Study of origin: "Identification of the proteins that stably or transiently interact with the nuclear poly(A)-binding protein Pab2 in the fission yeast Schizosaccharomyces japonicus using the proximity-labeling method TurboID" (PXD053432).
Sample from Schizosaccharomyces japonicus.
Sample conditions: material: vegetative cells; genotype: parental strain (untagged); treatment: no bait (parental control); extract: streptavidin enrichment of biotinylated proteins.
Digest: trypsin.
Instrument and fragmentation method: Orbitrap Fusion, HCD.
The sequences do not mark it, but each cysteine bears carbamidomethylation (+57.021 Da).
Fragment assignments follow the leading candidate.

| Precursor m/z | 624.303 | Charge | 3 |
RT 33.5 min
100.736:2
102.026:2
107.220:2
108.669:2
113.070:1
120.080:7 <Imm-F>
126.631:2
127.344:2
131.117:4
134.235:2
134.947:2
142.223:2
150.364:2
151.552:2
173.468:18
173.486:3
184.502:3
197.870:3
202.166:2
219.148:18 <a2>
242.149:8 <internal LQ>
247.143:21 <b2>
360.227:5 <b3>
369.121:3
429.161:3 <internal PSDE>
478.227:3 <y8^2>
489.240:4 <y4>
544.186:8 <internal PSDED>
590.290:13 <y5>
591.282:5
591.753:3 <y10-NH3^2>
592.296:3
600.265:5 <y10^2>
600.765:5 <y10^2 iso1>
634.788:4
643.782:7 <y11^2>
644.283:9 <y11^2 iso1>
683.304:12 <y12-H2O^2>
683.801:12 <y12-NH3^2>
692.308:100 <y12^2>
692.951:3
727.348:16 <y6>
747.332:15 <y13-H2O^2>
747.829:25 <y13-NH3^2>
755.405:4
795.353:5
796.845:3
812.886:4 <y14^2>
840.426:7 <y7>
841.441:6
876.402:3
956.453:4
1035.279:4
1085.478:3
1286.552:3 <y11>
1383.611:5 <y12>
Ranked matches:
- FVLQPSDEDIHTANER: confident, 99%
Modified residues: none
Molecular formula: C80H123N23O29
Share of listed intensity explained: 75%
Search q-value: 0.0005
Protein match: argininosuccinate lyase (arg41, B6JY01)
Residues: 78-93
Organism: Schizosaccharomyces japonicus
Measured neutral mass: 1869.887 Da
Order not fixed by the main ion series: F1-V2, D7-E8, A13-R16